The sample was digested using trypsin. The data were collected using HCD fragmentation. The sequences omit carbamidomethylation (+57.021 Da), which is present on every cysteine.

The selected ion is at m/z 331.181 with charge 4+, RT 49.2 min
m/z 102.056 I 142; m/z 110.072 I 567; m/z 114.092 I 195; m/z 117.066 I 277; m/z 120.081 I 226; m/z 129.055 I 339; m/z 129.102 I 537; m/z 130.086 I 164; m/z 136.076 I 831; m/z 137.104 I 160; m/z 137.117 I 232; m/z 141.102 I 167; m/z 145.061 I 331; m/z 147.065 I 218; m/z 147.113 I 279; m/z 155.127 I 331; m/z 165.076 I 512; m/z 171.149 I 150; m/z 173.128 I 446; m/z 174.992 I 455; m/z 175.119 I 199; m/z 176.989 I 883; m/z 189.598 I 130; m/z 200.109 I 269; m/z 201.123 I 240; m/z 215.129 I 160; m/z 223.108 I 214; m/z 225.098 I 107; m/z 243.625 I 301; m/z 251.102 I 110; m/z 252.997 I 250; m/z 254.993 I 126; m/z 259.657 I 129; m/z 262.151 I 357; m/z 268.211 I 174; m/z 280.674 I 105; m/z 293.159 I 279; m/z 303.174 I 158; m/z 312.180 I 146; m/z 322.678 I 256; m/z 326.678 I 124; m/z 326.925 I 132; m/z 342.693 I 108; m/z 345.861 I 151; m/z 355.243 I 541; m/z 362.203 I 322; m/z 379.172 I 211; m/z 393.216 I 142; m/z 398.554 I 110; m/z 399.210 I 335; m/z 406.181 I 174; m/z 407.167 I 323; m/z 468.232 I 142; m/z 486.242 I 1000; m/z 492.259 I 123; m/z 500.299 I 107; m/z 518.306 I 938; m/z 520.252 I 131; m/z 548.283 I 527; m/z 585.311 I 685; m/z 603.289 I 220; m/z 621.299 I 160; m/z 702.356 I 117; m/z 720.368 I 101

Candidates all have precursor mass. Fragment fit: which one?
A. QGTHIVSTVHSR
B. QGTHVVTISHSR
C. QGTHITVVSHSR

C, i.e. QGTHITVVSHSR. In terms of matched b and y ions, the counts are 7 for A, 8 for B and 12 for C.

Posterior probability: 99%
Assigned peaks:
imm H 110.072
y1 175.119
y3²⁺ 200.109
y4²⁺ 243.625
y2 262.151
y5²⁺ 293.159
prec-H2O⁴⁺ 326.678
prec-NH3⁴⁺ 326.925
y6²⁺ 342.693
y9³⁺ 345.861
y7²⁺ 393.216
y11³⁺ 398.554
y3 399.210
b4-H2O 406.181
b4-NH3 407.167
y4-H2O 468.232
y4 486.242
b5-NH3 520.252
y5 585.311
b6-NH3 621.299
b7-NH3 720.368